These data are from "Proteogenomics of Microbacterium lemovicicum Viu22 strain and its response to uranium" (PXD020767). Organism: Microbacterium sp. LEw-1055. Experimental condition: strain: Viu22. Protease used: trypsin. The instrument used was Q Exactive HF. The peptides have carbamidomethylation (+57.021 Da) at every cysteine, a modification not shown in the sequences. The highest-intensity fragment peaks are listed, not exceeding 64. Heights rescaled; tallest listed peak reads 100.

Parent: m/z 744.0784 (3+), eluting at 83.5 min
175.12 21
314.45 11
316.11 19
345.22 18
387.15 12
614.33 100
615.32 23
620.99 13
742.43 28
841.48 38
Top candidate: AEDAVLHAAGIDLLVKPGDAVR (good, 90%)
Chemical formula: C98H164N28O31 | Theoretical neutral mass: 2229.2117 Da | Intensity explained: 73% | Bonds covered: 6 of 21
Fragment annotation: 175.12 -> y1 | 316.11 -> b3 | 345.22 -> y3 | 387.15 -> b4 | 614.33 -> y6 | 841.48 -> y8